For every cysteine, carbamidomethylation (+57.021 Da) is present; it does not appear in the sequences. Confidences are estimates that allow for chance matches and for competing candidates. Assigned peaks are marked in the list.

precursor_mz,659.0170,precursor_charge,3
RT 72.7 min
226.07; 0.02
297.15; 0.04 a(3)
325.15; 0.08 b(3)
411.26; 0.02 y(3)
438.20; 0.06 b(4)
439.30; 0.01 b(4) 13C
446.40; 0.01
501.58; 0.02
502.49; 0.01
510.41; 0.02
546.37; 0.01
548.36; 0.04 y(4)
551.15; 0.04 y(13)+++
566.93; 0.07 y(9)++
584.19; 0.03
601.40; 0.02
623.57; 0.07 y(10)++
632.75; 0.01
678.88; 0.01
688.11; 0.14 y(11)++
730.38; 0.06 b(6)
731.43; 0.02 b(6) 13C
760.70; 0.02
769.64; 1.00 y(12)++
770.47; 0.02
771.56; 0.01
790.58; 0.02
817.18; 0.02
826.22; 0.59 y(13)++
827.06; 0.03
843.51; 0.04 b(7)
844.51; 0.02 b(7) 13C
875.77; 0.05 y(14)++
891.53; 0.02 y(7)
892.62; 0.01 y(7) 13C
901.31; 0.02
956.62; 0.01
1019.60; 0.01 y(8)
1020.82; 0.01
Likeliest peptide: QD(-18.01)VIYELIQTELHHVR 85%
Calculated monoisotopic mass: 1974.0323 Da
Mass error: -1.6 ppm
Matched intensity: 88%
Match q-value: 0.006

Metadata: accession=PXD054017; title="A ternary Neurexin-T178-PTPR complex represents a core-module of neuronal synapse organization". Species listed for the study: Mus musculus and Rattus norvegicus. Sample conditions: material: brain membrane fraction; genotype: NRX3 knockout; treatment: affinity purification with anti-NRX3; method: Orbitrap Elite, CID top10. The digest was prepared with trypsin. The fragments were produced by CID. Fragment masses are of low resolution, good to about 0.5 m/z.